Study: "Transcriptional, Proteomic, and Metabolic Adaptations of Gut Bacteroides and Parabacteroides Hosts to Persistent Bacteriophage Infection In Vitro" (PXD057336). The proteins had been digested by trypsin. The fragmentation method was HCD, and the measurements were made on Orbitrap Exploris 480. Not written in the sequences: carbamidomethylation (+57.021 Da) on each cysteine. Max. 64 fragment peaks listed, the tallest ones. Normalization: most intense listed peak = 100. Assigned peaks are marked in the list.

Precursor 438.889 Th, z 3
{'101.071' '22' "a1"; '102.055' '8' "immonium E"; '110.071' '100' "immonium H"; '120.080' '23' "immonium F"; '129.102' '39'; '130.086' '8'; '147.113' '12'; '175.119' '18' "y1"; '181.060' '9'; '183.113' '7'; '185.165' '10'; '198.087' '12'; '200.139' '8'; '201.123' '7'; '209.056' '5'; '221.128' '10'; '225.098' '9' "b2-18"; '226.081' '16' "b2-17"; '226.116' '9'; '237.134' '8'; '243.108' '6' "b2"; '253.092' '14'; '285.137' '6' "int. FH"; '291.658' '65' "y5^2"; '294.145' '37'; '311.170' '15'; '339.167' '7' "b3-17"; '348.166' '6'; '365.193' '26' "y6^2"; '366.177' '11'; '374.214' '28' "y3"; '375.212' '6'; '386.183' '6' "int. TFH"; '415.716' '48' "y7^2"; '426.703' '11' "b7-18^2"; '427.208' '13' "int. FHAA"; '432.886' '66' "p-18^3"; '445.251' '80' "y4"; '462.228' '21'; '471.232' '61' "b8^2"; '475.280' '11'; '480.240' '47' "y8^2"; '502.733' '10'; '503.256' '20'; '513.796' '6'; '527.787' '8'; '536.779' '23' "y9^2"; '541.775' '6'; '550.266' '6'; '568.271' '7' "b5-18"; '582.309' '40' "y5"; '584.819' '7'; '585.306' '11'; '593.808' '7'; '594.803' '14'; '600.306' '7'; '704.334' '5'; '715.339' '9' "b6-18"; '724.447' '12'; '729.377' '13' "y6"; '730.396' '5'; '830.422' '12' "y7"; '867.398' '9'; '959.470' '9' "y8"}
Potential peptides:
- QNIETFHAAQR, 99%
Backbone bonds with an ion: 8 of 10
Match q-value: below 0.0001
Protein's organism: Bacteroides intestinalis
Order not fixed by the main ion series: Q1-N2, A9-Q10